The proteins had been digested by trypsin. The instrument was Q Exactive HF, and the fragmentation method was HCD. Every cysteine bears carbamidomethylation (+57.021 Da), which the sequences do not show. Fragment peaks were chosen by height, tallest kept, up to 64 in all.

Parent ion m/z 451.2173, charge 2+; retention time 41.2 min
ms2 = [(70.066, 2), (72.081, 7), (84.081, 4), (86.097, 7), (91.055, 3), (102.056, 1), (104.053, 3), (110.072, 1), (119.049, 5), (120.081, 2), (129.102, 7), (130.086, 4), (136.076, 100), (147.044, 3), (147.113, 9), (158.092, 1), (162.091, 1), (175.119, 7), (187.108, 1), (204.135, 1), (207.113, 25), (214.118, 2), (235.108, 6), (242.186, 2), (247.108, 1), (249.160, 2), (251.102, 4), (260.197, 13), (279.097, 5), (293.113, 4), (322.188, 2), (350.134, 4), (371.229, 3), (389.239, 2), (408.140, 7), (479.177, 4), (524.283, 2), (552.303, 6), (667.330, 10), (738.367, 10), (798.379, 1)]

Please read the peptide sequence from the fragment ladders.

The precursor, m/z 451.2173 with charge state 2+, has neutral mass 900.420 Da.

y ladder, starting at 19.018 for water plus a proton, read from the C-terminus:
y1 147.113: +128.095 = K
y2 260.197: +113.084 = L/I
y3 389.239: +129.042 = E
y4 552.303: +163.064 = Y
y5 667.330: +115.027 = D
y6 738.367: +71.037 = A
Going from the last y ion to the whole peptide (MH+): 163.06 = Y

Reading from the N-terminal end, the b series starts at a proton (1.007):
b2 235.108: +234.101 = a gap that could be A + Y, or F + S, or H + P
b3 350.134: +115.026 = D

The match is the peptide YADYELK. Its calculated mass is 900.423 Da. The steps do not tell L from I, so the letters chosen there are not shown by the ladders.

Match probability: 99%
Peak annotations:
m/z 147.11: y1
m/z 260.20: y2
m/z 389.24: y3
m/z 552.30: y4
m/z 667.33: y5
m/z 738.37: y6
m/z 235.11: b2
m/z 350.13: b3
m/z 129.10: y1-H2O
m/z 130.09: y1-NH3
m/z 242.19: y2-H2O
m/z 371.23: y3-H2O
m/z 207.11: a2
m/z 251.10: int DY-CO
m/z 279.10: int DY
m/z 293.11: int YE
m/z 408.14: int DYE
m/z 479.18: int ADYE
m/z 84.08: imm K-NH3
m/z 86.10: imm L/I
m/z 102.06: imm E
m/z 136.08: imm Y